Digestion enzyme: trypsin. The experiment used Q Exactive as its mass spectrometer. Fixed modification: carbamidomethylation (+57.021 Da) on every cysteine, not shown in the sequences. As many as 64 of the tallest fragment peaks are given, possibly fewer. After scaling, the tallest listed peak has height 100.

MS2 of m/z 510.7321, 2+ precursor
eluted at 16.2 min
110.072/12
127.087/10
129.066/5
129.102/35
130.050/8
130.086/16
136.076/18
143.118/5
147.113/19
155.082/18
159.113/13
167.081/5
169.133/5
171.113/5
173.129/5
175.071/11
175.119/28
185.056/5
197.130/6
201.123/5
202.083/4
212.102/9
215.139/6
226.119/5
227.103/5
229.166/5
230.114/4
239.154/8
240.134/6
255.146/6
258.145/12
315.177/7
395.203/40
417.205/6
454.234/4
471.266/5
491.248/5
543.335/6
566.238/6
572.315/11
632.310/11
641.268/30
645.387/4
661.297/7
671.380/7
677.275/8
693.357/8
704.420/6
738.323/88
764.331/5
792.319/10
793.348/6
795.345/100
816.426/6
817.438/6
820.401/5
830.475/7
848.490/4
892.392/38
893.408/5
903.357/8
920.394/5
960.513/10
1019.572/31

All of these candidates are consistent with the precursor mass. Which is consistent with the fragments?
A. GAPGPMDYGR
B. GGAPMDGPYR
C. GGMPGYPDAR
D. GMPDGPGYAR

Choose A, GAPGPMDYGR. Match counts for b and y ions: 8 for A, 2 for B, 1 for C and 1 for D.

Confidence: 99%
Peak identities:
y7: 795.345
y6: 738.323
y3: 395.203
y8: 892.392
y5: 641.268
y1: 175.119
imm. Y: 136.076
int(PG): 155.082
int(PG-CO): 127.087
b2: 129.066
b3: 226.119